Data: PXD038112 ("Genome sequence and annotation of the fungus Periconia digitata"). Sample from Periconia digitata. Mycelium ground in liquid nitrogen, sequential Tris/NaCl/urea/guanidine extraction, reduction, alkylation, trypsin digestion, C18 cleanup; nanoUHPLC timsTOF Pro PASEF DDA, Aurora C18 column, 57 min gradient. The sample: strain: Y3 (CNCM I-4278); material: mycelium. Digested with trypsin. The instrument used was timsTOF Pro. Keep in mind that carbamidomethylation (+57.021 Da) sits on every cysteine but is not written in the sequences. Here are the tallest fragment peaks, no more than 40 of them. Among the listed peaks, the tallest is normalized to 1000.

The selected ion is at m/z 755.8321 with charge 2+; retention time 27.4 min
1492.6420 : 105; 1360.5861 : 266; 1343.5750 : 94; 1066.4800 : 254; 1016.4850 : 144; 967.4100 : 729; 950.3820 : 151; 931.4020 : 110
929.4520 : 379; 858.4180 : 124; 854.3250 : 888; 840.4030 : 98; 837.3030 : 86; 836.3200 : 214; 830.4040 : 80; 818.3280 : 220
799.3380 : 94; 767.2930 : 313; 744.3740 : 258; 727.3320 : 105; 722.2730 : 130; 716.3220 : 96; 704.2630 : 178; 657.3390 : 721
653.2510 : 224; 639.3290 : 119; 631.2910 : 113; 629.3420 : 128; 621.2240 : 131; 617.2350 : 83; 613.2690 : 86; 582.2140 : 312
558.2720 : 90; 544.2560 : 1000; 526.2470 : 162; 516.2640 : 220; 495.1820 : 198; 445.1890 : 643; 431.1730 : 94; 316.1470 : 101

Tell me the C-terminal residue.
N, asparagine.

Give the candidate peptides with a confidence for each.
1) SDIEVLSNASCTTN	99%

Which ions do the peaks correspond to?
316.1470 (b3+) | 445.1890 (b4+) | 495.1820 (y4+) | 516.2640 (a5+) | 526.2470 (b5-H2O+) | 544.2560 (b5+) | 582.2140 (y5+) | 629.3420 (a6+) | 639.3290 (b6-H2O+) | 653.2510 (y6+) | 657.3390 (b6+) | 744.3740 (b7+) | 767.2930 (y7+) | 836.3200 (y8-H2O+) | 837.3030 (y8-NH3+) | 840.4030 (b8-H2O+) | 854.3250 (y8+) | 858.4180 (b8+) | 929.4520 (b9+) | 950.3820 (y9-NH3+) | 967.4100 (y9+) | 1016.4850 (b10+) | 1066.4800 (y10+) | 1360.5861 (b13-H2O+)